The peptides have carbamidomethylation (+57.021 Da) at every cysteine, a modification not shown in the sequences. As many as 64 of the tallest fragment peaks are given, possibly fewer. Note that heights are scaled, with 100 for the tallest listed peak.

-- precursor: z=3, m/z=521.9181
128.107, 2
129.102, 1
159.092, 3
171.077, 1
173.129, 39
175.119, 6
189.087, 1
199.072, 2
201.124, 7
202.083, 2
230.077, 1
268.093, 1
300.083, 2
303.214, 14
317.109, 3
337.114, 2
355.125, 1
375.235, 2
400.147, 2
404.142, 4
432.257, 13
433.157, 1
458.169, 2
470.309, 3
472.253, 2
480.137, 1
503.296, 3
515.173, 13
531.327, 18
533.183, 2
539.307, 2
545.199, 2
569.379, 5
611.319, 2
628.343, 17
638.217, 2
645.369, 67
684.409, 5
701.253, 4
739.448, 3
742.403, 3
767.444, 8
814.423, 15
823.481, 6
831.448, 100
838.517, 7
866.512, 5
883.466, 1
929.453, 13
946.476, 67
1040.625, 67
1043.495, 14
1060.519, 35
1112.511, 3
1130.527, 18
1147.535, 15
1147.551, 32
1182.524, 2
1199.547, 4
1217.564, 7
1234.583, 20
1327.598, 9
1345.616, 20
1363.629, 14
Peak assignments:
175.12: y1
303.21: y2
432.26: y3
531.33: y4
645.37: y5
831.45: y6
946.48: y7
1060.52: y8
1147.55: y9
1234.58: y10
1363.63: y11
201.12: b2
628.34: y5-NH3
814.42: y6-NH3
929.45: y7-NH3
1043.50: y8-NH3
1130.53: y9-NH3
1217.56: y10-NH3
1345.62: y11-H2O
173.13: a2
202.08: internal-SN
230.08: internal-ND
317.11: internal-SND
404.14: internal-SSND
159.09: W immonium
Best match: SIESSNDWNVEKR (confidence 99%)
Chemical formula: C65H102N20O25 | Theoretical neutral mass: 1562.7325 Da | Bond coverage: 11 of 12 | Protein: Exostosin-2 (EXT2, Q93063) | Location: 49-61 | Organism: Homo sapiens | Order not shown by the fragments: S1-I2

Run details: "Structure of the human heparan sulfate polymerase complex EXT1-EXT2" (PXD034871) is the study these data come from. Organism of origin: Homo sapiens. Recorded for this sample: strain: FreeStyle 293-F; material: purified recombinant protein complex (EXT1-EXT2); genotype: co-expression of N-terminally truncated EXT1 and EXT2 (His-tagged, secreted); extract: in-gel trypsin digest. Digestion protease: trypsin. The spectra were recorded on Q Exactive.